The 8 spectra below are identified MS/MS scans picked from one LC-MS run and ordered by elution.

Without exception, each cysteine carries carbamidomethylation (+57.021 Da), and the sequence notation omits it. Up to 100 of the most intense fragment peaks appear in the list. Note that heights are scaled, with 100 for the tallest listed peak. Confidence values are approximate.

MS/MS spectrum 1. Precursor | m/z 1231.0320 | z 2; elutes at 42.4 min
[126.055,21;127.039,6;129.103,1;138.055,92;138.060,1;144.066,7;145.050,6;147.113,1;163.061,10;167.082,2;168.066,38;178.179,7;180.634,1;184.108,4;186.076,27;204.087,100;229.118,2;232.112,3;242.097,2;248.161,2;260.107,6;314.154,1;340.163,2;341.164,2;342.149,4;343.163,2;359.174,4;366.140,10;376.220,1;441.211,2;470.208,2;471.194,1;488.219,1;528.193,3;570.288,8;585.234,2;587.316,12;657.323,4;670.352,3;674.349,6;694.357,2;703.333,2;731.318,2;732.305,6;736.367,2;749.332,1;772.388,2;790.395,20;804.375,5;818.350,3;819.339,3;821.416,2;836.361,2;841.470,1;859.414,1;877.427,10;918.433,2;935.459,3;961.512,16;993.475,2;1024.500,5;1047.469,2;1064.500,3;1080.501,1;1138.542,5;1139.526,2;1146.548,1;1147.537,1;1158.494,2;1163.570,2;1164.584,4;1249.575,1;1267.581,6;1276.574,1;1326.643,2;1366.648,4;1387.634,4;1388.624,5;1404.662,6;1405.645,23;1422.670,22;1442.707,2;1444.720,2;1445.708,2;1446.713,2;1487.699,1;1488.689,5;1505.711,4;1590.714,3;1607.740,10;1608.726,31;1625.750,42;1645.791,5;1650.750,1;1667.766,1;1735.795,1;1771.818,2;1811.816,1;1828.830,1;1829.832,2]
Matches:
1. QMVENFSPNQTK, carrying an N-glycan of composition HexNAc2Hex3Fuc1 (+1038.375 Da) at an undetermined site, probability 90%
Interpreted peaks: 147.113 y1 | 248.161 y2 | 376.220 y3 | 587.316 y5 | 674.349 y6 | 821.416 y7 | 935.459 y8 | 1064.500 y9 | 1163.570 y10 | 260.107 b2 | 359.174 b3 | 488.219 b4 | 749.332 b6 | 836.361 b7 | 1047.469 b9 | 1276.574 b11 | 129.103 y1-H2O | 570.288 y5-NH3 | 657.323 y6-NH3 | 918.433 y8-NH3 | 1146.548 y10-NH3 | 242.097 b2-H2O | 341.164 b3-H2O | 342.149 b3-NH3 | 470.208 b4-H2O | 471.194 b4-NH3 | 585.234 b5-NH3 | 731.318 b6-H2O | 732.305 b6-NH3 | 818.350 b7-H2O | 819.339 b7-NH3 | 1158.494 b10-NH3 | 232.112 a2 | 138.055 ox HexNAc fragment | 144.066 ox HexNAc fragment | 168.066 ox HexNAc-2H2O | 186.076 ox HexNAc-H2O | 204.087 ox HexNAc | 366.140 ox HexHexNAc | 528.193 ox Hex2HexNAc | 1422.670 Y0 | 1625.750 Y1 | 1771.818 Y1+Fuc | 1828.830 Y2 | 229.118 int(VE) | 340.163 int(PNQ) | 343.163 int(VEN) | 441.211 int(PNQT) | 1829.832 Y2 isotope

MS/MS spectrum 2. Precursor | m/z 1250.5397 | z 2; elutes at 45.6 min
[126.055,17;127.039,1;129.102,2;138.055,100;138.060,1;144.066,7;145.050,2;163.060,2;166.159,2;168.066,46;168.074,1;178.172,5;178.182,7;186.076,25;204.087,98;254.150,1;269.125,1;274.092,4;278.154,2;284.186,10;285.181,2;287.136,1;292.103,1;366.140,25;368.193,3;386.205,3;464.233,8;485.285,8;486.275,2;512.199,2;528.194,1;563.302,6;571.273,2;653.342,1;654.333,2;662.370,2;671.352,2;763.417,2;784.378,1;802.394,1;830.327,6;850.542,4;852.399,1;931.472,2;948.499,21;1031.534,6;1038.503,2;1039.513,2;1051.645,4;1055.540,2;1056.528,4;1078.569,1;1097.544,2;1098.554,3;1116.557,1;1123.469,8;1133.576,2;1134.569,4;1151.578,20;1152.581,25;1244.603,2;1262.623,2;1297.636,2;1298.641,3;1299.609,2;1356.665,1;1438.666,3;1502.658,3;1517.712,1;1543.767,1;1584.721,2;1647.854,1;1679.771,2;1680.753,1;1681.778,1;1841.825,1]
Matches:
1. NATVVWMK with an N-glycan of about 1550 Da, composition not settled, taking the precursor as the M+2 isotope peak, probability 90%
Interpreted peaks: 278.154 y2 | 464.233 y3 | 563.302 y4 | 662.370 y5 | 763.417 y6 | 287.136 b3 | 386.205 b4 | 671.352 b6 | 802.394 b7 | 129.102 y1-H2O | 269.125 b3-H2O | 368.193 b4-H2O | 653.342 b6-H2O | 784.378 b7-H2O | 138.055 ox HexNAc fragment | 144.066 ox HexNAc fragment | 168.066 ox HexNAc-2H2O | 186.076 ox HexNAc-H2O | 204.087 ox HexNAc | 366.140 ox HexHexNAc | 512.199 ox HexHexNAcFuc | 528.194 ox Hex2HexNAc | 948.499 Y0 | 1151.578 Y1 | 1297.636 Y1+Fuc | 486.275 int(TVVW) | 1152.581 Y1 isotope | 1298.641 Y1+Fuc isotope

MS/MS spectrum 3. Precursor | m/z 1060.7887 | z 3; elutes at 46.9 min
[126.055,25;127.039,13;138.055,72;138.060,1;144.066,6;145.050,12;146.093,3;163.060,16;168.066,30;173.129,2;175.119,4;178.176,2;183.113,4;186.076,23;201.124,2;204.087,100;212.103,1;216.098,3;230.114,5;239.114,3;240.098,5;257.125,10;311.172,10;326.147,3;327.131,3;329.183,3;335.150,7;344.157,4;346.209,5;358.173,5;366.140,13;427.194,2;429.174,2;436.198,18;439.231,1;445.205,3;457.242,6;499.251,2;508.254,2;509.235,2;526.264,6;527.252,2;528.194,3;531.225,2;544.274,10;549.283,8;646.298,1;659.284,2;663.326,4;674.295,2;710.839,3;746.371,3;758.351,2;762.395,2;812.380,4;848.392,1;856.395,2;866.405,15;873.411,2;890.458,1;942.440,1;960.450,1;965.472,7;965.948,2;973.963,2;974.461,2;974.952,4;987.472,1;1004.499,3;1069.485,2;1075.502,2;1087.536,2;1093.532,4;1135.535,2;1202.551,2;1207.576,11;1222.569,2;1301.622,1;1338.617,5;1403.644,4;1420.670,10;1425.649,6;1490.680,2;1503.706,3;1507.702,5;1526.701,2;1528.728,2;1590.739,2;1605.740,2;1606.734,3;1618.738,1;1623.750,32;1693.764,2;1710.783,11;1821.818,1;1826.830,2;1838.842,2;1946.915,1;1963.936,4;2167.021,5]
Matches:
1. VTQQSPTSMNQVN[Glycan:HexNAc2Hex5]LTCR, probability 90%
PTMs: an N-glycan of composition HexNAc2Hex5 on N13 | Calculated mass: 3179.3480 Da | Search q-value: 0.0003 | Residues whose order the peaks leave open: V1-T2, P6-T7
Interpreted peaks: 175.119 y1 | 335.150 y2 | 436.198 y3 | 549.283 y4 | 663.326 y5 | 762.395 y6 | 890.458 y7 | 1004.499 y8 | 1135.535 y9 | 1222.569 y10 | 1420.670 y12 | 710.839 y12++ | 1507.702 y13 | 201.124 b2 | 329.183 b3 | 457.242 b4 | 544.274 b5 | 960.450 b9 | 1202.551 b11 | 1301.622 b12 | 646.298 y5-NH3 | 987.472 y8-NH3 | 1403.644 y12-NH3 | 1490.680 y13-NH3 | 1618.738 y14-NH3 | 183.113 b2-H2O | 311.172 b3-H2O | 439.231 b4-H2O | 526.264 b5-H2O | 527.252 b5-NH3 | 812.380 b8-NH3 | 942.440 b9-H2O | 173.129 a2 | 138.055 ox HexNAc fragment | 144.066 ox HexNAc fragment | 168.066 ox HexNAc-2H2O | 186.076 ox HexNAc-H2O | 204.087 ox HexNAc | 366.140 ox HexHexNAc | 528.194 ox Hex2HexNAc | 1963.936 Y0 | 2167.021 Y1 | 212.103 int(TQ-H2O) | 216.098 int(QS) | 230.114 int(TQ) | 257.125 int(QQ) | 326.147 int(QQS-H2O) | 344.157 int(QQS) | 358.173 int(TQQ) | 445.205 int(TQQS) | 531.225 int(PTSMN) | 659.284 int(PTSMNQ)

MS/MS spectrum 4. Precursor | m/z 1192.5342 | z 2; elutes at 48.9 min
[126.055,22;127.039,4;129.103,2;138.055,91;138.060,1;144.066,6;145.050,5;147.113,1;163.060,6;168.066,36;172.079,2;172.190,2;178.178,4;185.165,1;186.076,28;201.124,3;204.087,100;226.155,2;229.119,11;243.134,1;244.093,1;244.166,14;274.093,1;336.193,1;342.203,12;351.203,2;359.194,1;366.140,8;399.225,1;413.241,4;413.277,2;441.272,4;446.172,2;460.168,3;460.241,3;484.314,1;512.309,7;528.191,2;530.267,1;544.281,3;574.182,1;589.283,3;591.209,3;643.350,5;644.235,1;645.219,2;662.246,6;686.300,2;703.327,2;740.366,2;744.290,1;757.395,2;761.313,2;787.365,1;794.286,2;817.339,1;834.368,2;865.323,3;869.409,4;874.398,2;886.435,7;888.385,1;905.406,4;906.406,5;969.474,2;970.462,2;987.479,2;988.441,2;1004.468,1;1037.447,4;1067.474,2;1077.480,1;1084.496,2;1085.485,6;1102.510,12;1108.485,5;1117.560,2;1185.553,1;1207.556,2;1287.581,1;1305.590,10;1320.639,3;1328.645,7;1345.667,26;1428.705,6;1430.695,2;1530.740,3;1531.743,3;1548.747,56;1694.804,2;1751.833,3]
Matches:
1. VELVAMNETDPK, glycosylated (about 1038 Da of glycan, composition uncertain), probability 90%
Interpreted peaks: 147.113 y1 | 244.166 y2 | 359.194 y3 | 460.241 y4 | 589.283 y5 | 703.327 y6 | 834.368 y7 | 905.406 y8 | 1004.468 y9 | 1117.560 y10 | 229.119 b2 | 342.203 b3 | 441.272 b4 | 512.309 b5 | 643.350 b6 | 757.395 b7 | 886.435 b8 | 987.479 b9 | 1102.510 b10 | 129.103 y1-H2O | 226.155 y2-H2O | 686.300 y6-NH3 | 817.339 y7-NH3 | 888.385 y8-NH3 | 740.366 b7-NH3 | 869.409 b8-NH3 | 969.474 b9-H2O | 970.462 b9-NH3 | 1084.496 b10-H2O | 1085.485 b10-NH3 | 201.124 a2 | 413.277 a4 | 484.314 a5 | 138.055 ox HexNAc fragment | 144.066 ox HexNAc fragment | 168.066 ox HexNAc-2H2O | 186.076 ox HexNAc-H2O | 204.087 ox HexNAc | 366.140 ox HexHexNAc | 528.191 ox Hex2HexNAc | 1345.667 Y0 | 1548.747 Y1 | 1694.804 Y1+Fuc | 1751.833 Y2 | 243.134 int(EL) | 244.093 int(NE) | 413.241 int(ELVA) | 446.172 int(AMNE) | 460.168 int(NETD)

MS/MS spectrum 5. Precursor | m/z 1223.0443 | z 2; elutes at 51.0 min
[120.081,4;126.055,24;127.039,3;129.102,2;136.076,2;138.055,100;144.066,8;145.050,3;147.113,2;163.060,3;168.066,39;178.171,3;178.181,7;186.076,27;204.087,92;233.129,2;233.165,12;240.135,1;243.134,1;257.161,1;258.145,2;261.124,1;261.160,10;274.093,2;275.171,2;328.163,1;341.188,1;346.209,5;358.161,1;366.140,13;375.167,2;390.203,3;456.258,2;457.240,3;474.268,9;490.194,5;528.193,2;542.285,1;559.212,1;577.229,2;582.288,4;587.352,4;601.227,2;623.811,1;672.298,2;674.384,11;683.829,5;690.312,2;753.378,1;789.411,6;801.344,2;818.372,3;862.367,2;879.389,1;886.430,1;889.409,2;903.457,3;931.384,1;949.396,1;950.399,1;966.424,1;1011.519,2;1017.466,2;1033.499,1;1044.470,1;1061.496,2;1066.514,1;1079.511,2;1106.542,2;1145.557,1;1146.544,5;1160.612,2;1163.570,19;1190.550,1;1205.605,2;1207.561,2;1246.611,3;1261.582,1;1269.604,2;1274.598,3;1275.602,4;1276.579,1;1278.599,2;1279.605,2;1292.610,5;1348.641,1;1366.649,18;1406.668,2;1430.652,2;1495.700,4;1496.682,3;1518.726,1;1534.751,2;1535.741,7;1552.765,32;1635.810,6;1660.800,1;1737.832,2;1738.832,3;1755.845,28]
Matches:
1. FLEPYN[Glycan:HexNAc2Hex3]DSIQAQK, probability 90%
PTMs: an N-glycan of composition HexNAc2Hex3 on N6 | Calculated mass: 2444.0741 Da | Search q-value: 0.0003 | Residues whose order the peaks leave open: F1-L2
Interpreted peaks: 147.113 y1 | 275.171 y2 | 346.209 y3 | 474.268 y4 | 587.352 y5 | 674.384 y6 | 789.411 y7 | 903.457 y8 | 1066.514 y9 | 1163.570 y10 | 582.288 y10++ | 1292.610 y11 | 261.160 b2 | 390.203 b3 | 879.389 b7 | 966.424 b8 | 1079.511 b9 | 1207.561 b10 | 1278.599 b11 | 1406.668 b12 | 129.102 y1-H2O | 257.161 y2-H2O | 258.145 y2-NH3 | 456.258 y4-H2O | 457.240 y4-NH3 | 886.430 y8-NH3 | 1145.557 y10-H2O | 1146.544 y10-NH3 | 1274.598 y11-H2O | 862.367 b7-NH3 | 949.396 b8-NH3 | 1061.496 b9-H2O | 1190.550 b10-NH3 | 1261.582 b11-NH3 | 233.165 a2 | 138.055 ox HexNAc fragment | 144.066 ox HexNAc fragment | 168.066 ox HexNAc-2H2O | 186.076 ox HexNAc-H2O | 204.087 ox HexNAc | 366.140 ox HexHexNAc | 528.193 ox Hex2HexNAc | 1552.765 Y0 | 1755.845 Y1 | 233.129 int(PY-CO) | 243.134 int(LE) | 261.124 int(PY) | 328.163 int(QAQ) | 375.167 int(PYN) | 490.194 int(PYND) | 577.229 int(PYNDS) | 690.312 int(PYNDSI) | 120.081 immonium F | 136.076 immonium Y | 950.399 b8-NH3 isotope | 1275.602 y11-H2O isotope | 1279.605 b11 isotope

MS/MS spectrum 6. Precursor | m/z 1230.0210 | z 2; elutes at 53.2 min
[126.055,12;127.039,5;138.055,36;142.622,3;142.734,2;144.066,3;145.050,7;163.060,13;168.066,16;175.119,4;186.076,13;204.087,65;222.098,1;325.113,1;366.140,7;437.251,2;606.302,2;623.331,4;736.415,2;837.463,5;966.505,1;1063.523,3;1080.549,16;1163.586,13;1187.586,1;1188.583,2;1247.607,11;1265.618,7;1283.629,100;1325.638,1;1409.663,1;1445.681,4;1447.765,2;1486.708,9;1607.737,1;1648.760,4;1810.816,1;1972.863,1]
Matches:
1. N[Glycan:HexNAc2Hex6]ETIWYVR, probability 90%
PTMs: an N-glycan of composition HexNAc2Hex6 on N1 | Calculated mass: 2458.0157 Da | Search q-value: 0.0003 | Residues whose order the peaks leave open: Y6-V7
Interpreted peaks: 175.119 y1 | 437.251 y3 | 623.331 y4 | 736.415 y5 | 837.463 y6 | 966.505 y7 | 606.302 y4-NH3 | 138.055 ox HexNAc fragment | 144.066 ox HexNAc fragment | 168.066 ox HexNAc-2H2O | 186.076 ox HexNAc-H2O | 204.087 ox HexNAc | 366.140 ox HexHexNAc | 1080.549 Y0 | 1283.629 Y1 | 1486.708 Y2 | 1648.760 Y3 | 1810.816 Y4 | 1972.863 Y5

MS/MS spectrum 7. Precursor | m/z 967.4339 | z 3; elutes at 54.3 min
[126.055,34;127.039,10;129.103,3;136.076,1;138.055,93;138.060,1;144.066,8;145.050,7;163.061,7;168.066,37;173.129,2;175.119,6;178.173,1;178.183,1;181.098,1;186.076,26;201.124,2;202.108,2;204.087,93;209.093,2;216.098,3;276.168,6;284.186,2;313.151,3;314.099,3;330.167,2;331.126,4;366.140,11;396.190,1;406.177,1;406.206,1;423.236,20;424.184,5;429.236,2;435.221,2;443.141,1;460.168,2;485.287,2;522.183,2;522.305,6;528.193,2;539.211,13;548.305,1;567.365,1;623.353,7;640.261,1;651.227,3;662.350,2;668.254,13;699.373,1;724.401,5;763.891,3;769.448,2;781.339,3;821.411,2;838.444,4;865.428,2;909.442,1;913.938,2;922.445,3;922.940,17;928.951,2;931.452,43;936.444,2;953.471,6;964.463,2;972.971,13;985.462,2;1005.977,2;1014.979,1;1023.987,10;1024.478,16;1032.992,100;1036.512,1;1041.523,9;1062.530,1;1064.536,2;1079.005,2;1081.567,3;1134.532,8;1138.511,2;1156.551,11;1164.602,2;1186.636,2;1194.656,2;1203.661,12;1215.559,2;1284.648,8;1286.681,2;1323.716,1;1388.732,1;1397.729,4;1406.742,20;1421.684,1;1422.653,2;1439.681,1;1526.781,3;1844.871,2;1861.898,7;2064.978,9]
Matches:
1. SLEVLNLSSNK, glycosylated (about 1696 Da of glycan, composition uncertain), taking the precursor as the M+1 isotope peak, probability 90%
Interpreted peaks: 435.221 y4 | 548.305 y5 | 662.350 y6 | 201.124 b2 | 330.167 b3 | 429.236 b4 | 769.448 b7 | 129.103 y1-H2O | 173.129 a2 | 138.055 ox HexNAc fragment | 144.066 ox HexNAc fragment | 168.066 ox HexNAc-2H2O | 186.076 ox HexNAc-H2O | 204.087 ox HexNAc | 366.140 ox HexHexNAc | 528.193 ox Hex2HexNAc | 1203.661 Y0 | 1406.742 Y1

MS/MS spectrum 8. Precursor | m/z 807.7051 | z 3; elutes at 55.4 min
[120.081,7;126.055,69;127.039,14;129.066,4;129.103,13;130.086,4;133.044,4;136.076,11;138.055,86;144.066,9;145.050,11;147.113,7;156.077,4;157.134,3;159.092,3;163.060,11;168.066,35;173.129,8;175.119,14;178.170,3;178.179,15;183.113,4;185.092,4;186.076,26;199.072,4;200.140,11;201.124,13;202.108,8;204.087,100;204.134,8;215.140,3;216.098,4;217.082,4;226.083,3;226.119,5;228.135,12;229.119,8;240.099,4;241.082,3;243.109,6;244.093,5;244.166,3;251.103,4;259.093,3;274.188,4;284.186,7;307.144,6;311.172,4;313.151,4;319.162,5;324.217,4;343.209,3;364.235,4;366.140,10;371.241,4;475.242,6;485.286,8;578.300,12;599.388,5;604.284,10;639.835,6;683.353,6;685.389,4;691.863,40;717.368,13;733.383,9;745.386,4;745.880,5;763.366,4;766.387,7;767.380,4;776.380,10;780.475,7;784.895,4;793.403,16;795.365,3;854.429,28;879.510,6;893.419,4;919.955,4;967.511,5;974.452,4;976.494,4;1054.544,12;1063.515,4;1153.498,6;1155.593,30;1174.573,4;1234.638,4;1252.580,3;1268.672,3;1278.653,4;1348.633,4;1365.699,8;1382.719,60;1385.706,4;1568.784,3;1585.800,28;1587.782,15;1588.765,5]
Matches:
1. NITSIHIENWR carrying about 1038 Da of N-glycan of unsettled composition, probability 90%
Interpreted peaks: 175.119 y1 | 475.242 y3 | 604.284 y4 | 717.368 y5 | 854.429 y6 | 967.511 y7 | 1054.544 y8 | 1155.593 y9 | 578.300 y9++ | 1268.672 y10 | 228.135 b2 | 311.172 b3-H2O | 200.140 a2 | 138.055 ox HexNAc fragment | 144.066 ox HexNAc fragment | 168.066 ox HexNAc-2H2O | 186.076 ox HexNAc-H2O | 204.087 ox HexNAc | 366.140 ox HexHexNAc | 691.863 Y0++ | 793.403 Y1++ | 1382.719 Y0 | 1585.800 Y1 | 173.129 int(SI-CO) | 183.113 int(SI-H2O) | 201.124 int(SI) | 215.140 int(IT) | 216.098 int(EN-CO) | 226.083 int(EN-H2O) | 244.093 int(EN) | 364.235 int(IHI) | 159.092 immonium W

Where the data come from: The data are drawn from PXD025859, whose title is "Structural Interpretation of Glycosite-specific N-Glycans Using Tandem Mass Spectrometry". Proteins reduced (DTT), alkylated (iodoacetamide), trypsin digested twice, desalted on C18/HLB; intact glycopeptides enriched by Oasis MAX and/or ZIC-HILIC in different orders; some treated with exoglycosidases; LC-MS/MS on Orbitrap Fusion Lumos with stepped collision energy. Sample details: organism: Mus musculus; material: brain; treatment: hexosaminidase. The digestion used trypsin. MS/MS on Orbitrap Fusion Lumos, fragmentation by HCD.